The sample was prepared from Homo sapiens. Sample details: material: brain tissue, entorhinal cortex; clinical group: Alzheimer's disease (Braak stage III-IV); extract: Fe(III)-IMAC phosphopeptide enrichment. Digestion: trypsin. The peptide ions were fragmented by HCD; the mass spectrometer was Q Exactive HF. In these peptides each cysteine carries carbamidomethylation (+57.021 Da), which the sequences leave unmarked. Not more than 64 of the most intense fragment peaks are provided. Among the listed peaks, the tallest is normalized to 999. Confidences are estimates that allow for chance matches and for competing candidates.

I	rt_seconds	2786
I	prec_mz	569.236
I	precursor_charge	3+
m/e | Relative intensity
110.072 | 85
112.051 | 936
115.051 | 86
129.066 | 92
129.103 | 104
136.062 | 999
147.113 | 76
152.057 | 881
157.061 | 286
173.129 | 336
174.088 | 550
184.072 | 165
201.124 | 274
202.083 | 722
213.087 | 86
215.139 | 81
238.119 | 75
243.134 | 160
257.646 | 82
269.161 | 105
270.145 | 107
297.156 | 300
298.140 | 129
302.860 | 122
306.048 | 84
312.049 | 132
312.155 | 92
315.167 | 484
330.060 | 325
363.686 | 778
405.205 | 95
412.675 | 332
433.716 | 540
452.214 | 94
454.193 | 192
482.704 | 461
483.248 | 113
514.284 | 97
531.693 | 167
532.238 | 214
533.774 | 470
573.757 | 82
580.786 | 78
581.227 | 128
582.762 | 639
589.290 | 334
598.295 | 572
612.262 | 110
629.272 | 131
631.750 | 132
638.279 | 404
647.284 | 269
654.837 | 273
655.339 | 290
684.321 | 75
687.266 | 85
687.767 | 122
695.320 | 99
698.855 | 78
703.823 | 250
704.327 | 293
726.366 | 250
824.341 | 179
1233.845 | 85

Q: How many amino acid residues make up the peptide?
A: Residues: 15.

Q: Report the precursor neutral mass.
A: (m/z − 1.00728) × 3 = 1704.686 Da.

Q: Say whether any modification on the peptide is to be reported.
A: The answer is yes: phosphorylation on T8 and phosphorylation on S11.

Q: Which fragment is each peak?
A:
- 612.262: y5
- 824.341: y7 +PD
- 412.675: y7 2+
- 531.693: y9 2+ +GT(+79.97)
- 581.227: y10 2+ +V
- 631.750: y11 2+ +T
- 202.083: b2 +NS
- 315.167: b3 +L
- 514.284: y5-H3PO4
- 257.646: y5-H3PO4 2+
- 726.366: y7-H3PO4
- 363.686: y7-H3PO4 2+
- 454.193: y8-H3PO4 2+
- 482.704: y9-H3PO4 2+
- 532.238: y10-H3PO4 2+
- 582.762: y11-H3PO4 2+
- 647.284: y12-H3PO4 2+
- 687.266: y12-H2O 2+
- 703.823: y13-H3PO4 2+
- 184.072: b2-H2O
- 297.156: b3-H2O
- 298.140: b3-NH3
- 684.321: b7-NH3
- 174.088: a2
- 173.129: internal-SL-CO
- 201.124: internal-SL
- 213.087: internal-PD
- 215.139: internal-LE-CO
- 243.134: internal-LE
- 687.767: y12-H2O 2+ isotope
- 704.327: y13-H3PO4 2+ isotope

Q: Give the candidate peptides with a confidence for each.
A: NSLETVGT(+79.97)PDS(+79.97)GRGR
Confidence: 99%

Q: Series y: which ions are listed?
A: y5, y7, y9, y10 and y11.

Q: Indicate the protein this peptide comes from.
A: Synaptotagmin-7 (SYT7, O43581), residues 51 to 65.